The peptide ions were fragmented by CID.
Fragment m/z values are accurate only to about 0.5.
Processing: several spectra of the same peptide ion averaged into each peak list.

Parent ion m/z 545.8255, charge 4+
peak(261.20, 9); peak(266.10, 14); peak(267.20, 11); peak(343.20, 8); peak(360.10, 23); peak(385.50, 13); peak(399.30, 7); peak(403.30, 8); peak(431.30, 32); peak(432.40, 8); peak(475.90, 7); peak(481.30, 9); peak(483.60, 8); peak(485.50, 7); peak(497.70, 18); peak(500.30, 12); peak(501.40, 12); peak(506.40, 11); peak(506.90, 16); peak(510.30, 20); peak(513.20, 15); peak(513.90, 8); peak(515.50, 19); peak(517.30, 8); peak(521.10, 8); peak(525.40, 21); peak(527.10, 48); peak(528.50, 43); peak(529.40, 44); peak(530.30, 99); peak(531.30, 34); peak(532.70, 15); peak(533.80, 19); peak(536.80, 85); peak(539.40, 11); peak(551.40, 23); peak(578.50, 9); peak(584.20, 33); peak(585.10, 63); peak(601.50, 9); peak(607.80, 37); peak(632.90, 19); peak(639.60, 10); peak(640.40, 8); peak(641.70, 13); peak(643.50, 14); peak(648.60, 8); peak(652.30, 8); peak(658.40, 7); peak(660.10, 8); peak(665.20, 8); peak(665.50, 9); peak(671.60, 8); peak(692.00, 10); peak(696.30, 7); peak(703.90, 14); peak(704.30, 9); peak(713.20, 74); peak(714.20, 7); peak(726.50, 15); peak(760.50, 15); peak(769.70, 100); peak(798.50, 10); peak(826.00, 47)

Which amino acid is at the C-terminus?
Lysine, K.

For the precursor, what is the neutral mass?
2179.273 Da = 4 × (m/z − 1.00728).

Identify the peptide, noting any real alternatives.
EHALLAYTLGVKQLIVAVNK
P(correct): 0.99

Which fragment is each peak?
mz,ion
261.20,y2
343.20,y3-NH3
360.10,y3
431.30,y4
432.40,y4 iso1
475.90,b13^3
506.90,b9^2 or y9^2
530.30,y5
531.30,y5 iso1
585.10,y11^2 or b11^2
607.80,b17^3
641.70,y12^2
643.50,y6
692.00,y13^2
713.20,b13^2
769.70,b14^2
798.50,b7
826.00,b15^2

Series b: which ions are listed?
b7, b13, b14, b15 and b17.